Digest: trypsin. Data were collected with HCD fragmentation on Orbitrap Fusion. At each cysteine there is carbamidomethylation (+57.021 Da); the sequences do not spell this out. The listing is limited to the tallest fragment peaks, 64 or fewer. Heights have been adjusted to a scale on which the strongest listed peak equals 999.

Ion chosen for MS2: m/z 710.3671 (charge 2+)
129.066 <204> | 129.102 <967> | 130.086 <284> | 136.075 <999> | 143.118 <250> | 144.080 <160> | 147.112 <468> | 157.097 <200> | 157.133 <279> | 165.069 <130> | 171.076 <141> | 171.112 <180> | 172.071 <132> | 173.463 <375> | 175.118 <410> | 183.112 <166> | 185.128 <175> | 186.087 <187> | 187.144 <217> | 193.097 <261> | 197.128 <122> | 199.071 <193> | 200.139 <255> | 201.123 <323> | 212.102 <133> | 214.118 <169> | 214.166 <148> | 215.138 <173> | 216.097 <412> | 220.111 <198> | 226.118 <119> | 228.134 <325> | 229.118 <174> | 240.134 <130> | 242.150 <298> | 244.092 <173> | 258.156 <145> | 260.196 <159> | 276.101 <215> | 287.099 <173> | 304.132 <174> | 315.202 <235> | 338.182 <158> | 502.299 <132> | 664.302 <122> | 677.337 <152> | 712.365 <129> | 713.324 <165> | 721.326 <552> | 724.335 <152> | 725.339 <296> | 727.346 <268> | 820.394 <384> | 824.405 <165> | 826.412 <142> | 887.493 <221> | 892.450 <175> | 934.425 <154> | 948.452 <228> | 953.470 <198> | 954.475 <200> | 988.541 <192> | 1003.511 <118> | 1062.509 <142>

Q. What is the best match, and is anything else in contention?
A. GVM(ox)QTSNALNQLK (confidence 99%)

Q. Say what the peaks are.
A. {"129.10": "a(2)", "130.09": "y(1)-NH3", "147.11": "y(1)", "157.10": "b(2)", "240.13": "b(3)-CH4SO", "260.20": "y(2)", "304.13": "b(3)", "502.30": "y(4)", "887.49": "y(8)", "988.54": "y(9)"}

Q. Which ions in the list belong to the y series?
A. y1, y2, y4, y8 and y9.

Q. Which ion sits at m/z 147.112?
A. The signal at m/z 147.112 is annotated y(1): the last residue (K), charge 1+.